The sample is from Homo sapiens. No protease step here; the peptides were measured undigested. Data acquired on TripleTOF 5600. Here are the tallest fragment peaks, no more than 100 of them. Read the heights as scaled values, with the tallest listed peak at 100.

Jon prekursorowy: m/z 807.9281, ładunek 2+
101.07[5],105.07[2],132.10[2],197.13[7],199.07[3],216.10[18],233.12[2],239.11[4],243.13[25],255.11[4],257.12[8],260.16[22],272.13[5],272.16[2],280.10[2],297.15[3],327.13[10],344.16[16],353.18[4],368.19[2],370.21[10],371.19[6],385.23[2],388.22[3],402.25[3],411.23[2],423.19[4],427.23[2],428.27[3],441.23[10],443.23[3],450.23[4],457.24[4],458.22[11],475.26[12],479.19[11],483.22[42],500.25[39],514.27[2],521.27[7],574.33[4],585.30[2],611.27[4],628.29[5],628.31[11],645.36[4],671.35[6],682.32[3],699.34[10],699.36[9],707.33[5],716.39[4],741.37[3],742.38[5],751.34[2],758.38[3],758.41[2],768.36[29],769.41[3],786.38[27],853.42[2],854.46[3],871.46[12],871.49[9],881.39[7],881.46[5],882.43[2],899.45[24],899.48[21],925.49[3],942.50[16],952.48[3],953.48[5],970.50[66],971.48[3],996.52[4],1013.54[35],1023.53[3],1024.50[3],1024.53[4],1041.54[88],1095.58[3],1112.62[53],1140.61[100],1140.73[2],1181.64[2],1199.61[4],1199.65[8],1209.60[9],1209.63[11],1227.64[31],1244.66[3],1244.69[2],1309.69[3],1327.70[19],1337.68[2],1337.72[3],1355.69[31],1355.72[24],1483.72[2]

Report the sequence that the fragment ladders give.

At charge 2+, a precursor m/z of 807.9281 gives a neutral mass of 1613.842 Da.

y series (read from the C-terminus; start 19.018, water plus a proton):
y1 132.10: +113.08 = L/I
y2 260.16: +128.06 = Q
y3 388.22: +128.06 = Q
y4 475.26: +87.04 = S
y5 574.33: +99.07 = V
y6 645.36: +71.03 = A
y7 716.39: +71.03 = A
Subtract the last y ion from the whole peptide (MH+): 898.46 = unidentified residues

With a proton (1.007) as the starting point, the b ladder from the N-terminus reads:
b2 272.13: +271.12 = a gap that fits D + R (order open)
b3 385.23: +113.10 = L/I
b4 500.25: +115.02 = D
b5 628.31: +128.06 = Q
b6 699.34: +71.03 = A
b7 786.38: +87.04 = S
b8 899.45: +113.07 = L/I
b9 970.50: +71.05 = A
b10 1041.54: +71.04 = A
b11 1140.61: +99.07 = V
b12 1227.64: +87.03 = S
b13 1355.69: +128.05 = Q
Going from the last b ion to the whole peptide (MH+ minus water): 241.15 = a gap that fits L/I + Q (order open)

Reading, N- to C-terminus: {271.12}LDQASLAAVSQQL (unresolved stretches are given as masses). Each L may be isoleucine.

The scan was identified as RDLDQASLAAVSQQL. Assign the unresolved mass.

- RD: calculated 271.128, observed 271.12
The peptide's calculated mass is 1613.837 Da.

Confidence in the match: very strong
Peak assignments: {"y_1": 132.10, "y_2": 260.16, "y_3": 388.22, "y_4": 475.26, "y_5": 574.33, "y_6": 645.36, "y_7": 716.39, "b_2": 272.13, "b_3": 385.23, "b_4": 500.25, "b_5": 628.31, "b_6": 699.34, "b_7": 786.38, "b_8": 899.45, "b_8 2+": 450.23, "b_9": 970.50, "b_10": 1041.54, "b_10 2+": 521.27, "b_11": 1140.61, "b_12": 1227.64, "b_13": 1355.69, "b_14 2+": 742.38, "y_2-NH3": 243.13, "y_3-NH3": 371.19, "y_4-H2O": 457.24, "y_4-NH3": 458.22, "y_7-NH3": 699.36, "y_9-NH3": 899.48, "b_2-NH3": 255.11, "b_3-NH3": 368.19, "b_4-NH3": 483.22, "b_5-NH3": 611.27, "b_6-NH3": 682.32, "b_7-H2O": 768.36, "b_8-H2O": 881.46, "b_8-NH3": 882.43, "b_8-H2O 2+": 441.23, "b_9-H2O": 952.48, "b_9-NH3": 953.48, "b_10-H2O": 1023.53, "b_10-NH3": 1024.50, "b_12-H2O": 1209.63, "b_13-H2O": 1337.68, "a_6": 671.35, "a_7": 758.38, "a_10": 1013.54, "a_11": 1112.62, "a_12": 1199.65, "a_13": 1327.70, "int SQ": 216.10, "int QQ": 257.12, "int ASL": 272.16, "int SQQ": 344.16, "int VSQQ": 443.23, "imm(Q)": 101.07}